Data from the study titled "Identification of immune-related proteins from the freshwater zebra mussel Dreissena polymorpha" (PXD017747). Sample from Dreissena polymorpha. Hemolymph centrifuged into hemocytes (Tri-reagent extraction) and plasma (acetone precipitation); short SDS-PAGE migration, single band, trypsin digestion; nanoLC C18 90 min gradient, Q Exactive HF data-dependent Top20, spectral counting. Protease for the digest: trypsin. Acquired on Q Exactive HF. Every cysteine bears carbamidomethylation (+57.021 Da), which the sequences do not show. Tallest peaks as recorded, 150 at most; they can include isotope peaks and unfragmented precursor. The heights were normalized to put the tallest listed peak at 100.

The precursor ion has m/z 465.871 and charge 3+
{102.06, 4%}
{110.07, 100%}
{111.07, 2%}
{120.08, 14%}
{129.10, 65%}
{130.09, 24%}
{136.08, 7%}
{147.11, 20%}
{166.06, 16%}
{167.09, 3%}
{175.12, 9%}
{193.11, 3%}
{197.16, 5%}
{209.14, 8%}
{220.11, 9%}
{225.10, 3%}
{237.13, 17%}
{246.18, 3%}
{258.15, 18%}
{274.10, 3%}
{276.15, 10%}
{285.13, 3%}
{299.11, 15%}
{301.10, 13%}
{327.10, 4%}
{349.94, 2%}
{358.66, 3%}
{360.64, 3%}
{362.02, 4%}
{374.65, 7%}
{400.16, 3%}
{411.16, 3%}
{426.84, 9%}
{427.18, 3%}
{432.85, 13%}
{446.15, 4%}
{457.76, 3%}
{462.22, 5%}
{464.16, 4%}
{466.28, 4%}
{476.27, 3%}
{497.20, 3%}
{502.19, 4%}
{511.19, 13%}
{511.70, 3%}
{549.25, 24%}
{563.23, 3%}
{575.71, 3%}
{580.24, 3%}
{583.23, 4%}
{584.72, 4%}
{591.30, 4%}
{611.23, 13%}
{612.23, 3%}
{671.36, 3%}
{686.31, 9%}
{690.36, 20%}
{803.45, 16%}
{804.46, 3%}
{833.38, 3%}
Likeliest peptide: VHM[Dioxidation]YFHSGEEK [90%]
Matched intensity: 70%; Protein match: Superoxide dismutase copper/zinc binding domain-containing protein (DPMN_117744, A0A9D4JL19); Residues: 78-88; Organism: Dreissena polymorpha; Precursor neutral mass: 1394.591 Da
Assignments: 147.11 = y1 +K, 276.15 = y2 +E, 462.22 = y4 +GE, 549.25 = y5 +S, 686.31 = y6 +H, 833.38 = y7 +F, 580.24 = y9^2 +M[Dioxidation]Y, 432.85 = y10^3 +H, 237.13 = b2 +VH, 400.16 = b3 +M[Dioxidation], 563.23 = b4 +Y, 129.10 = y1-H2O, 130.09 = y1-NH3, 258.15 = y2-H2O, 209.14 = a2, 225.10 = int HS, 274.10 = int SGE, 285.13 = int FH, 299.11 = int M[Dioxidation]Y-CO, 301.10 = int HM[Dioxidation], 327.10 = int M[Dioxidation]Y, 464.16 = int HM[Dioxidation]Y, 611.23 = int HM[Dioxidation]YF, 102.06 = imm. E, 110.07 = imm. H, 120.08 = imm. F, 136.08 = imm. Y, 111.07 = imm. H+i, 612.23 = int HM[Dioxidation]YF+i